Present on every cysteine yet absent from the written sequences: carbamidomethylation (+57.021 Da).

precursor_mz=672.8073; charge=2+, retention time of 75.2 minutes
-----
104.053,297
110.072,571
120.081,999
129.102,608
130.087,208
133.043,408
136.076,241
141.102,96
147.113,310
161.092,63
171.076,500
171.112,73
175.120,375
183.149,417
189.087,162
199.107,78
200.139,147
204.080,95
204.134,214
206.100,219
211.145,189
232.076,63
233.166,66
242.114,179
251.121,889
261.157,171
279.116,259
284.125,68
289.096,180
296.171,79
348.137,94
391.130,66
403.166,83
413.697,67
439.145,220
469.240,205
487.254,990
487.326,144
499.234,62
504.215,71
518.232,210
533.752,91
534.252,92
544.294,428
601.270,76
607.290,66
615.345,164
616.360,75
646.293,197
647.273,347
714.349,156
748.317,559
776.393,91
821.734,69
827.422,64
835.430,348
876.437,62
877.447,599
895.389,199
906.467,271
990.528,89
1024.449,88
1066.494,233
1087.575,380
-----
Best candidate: MFCAGYKPGEGK - 0.99
PTMs: only the fixed ones; Chemical formula: C59H89N15O17S2; Share of listed intensity explained: 48%; Cleavages seen: 8 of 11; Protein's organism: Bos taurus; Peptide ends: one end was not made by the enzyme; Residues the ladder does not order: G5-Y6, P8-E10
Matched peaks: y1 = 147.11 | y2 = 204.13 | y5 = 487.25 | y6 = 615.35 | y8 = 835.43 | y9 = 906.47 | y10 = 1066.49 | y10²⁺ = 533.75 | y11²⁺ = 607.29 | b2 = 279.12 | b3 = 439.15 | y1-H2O = 129.10 | y1-NH3 = 130.09 | y5-H2O = 469.24 | a2 = 251.12 | int PGE = 284.13 | int CAG = 289.10 | imm M = 104.05 | imm F = 120.08 | imm C(cam) = 133.04 | imm Y = 136.08 | y10²⁺ iso1 = 534.25

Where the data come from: Species in the dataset: Homo sapiens and Mus musculus. The sample: material: exosomes from cell culture supernatant; extract: sequential ultracentrifugation, tryptic digest. Protein cleavage by trypsin. Method used for fragmentation: HCD.